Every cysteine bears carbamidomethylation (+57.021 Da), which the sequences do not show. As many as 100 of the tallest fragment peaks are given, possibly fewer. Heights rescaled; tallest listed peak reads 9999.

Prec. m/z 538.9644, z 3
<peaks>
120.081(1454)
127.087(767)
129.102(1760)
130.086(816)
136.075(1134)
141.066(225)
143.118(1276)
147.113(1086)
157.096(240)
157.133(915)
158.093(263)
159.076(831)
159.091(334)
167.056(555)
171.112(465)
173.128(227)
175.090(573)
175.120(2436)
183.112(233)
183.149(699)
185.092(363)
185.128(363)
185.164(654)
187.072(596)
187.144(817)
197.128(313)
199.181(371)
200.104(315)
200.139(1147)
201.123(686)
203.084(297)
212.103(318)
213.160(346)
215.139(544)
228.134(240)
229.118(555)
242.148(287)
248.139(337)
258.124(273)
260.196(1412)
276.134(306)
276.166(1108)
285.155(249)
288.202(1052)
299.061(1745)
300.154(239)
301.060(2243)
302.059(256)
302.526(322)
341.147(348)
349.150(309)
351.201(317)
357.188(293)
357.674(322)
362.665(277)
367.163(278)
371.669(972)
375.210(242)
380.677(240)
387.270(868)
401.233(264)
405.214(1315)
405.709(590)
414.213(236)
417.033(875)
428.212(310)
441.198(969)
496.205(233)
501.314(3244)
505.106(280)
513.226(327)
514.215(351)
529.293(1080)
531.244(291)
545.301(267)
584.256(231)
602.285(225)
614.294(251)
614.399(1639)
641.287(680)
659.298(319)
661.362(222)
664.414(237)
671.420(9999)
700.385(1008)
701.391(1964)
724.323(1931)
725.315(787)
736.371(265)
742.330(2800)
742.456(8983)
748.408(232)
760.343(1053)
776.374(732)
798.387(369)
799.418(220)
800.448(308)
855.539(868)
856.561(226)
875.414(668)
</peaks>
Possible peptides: {"QATTEAGTIAGLNVLR": "99%"}
PTMs: none
Molecular formula: C68H119N21O24
Mass error: -1.4 ppm
Intensity explained: 52%
Bond coverage: 12 of 15
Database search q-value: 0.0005
Species: Frankia alni
Order not fixed by the main ion series: Q1-A2, T3-E5
Interpreted peaks: 175.120 [y1], 288.202 [y2], 387.270 [y3], 501.314 [y4], 614.399 [y5], 671.420 [y6], 742.456 [y7], 855.539 [y8], 200.104 [b2], 531.244 [b5], 602.285 [b6], 659.298 [b7], 760.343 [b8], 158.093 [y1-NH3], 513.226 [b5-H2O], 514.215 [b5-NH3], 584.256 [b6-H2O], 641.287 [b7-H2O], 742.330 [b8-H2O], 141.066 [internal-GT-H2O], 143.118 [internal-GL-CO], 157.133 [internal-IA-CO], 159.076 [internal-GT], 171.112 [internal-GL], 185.128 [internal-IA], 185.164 [internal-VL-CO], 187.144 [internal-TI-CO], 197.128 [internal-TI-H2O], 200.139 [internal-LN-CO], 213.160 [internal-VL], 215.139 [internal-TI], 228.134 [internal-LN], 242.148 [internal-IAG], 285.155 [internal-GLN]

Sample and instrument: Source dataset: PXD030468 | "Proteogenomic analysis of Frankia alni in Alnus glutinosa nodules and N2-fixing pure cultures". The biological material was derived from Frankia alni. Sample details: strain: ACN14a. Cleaved with trypsin. The instrument used was Q Exactive HF.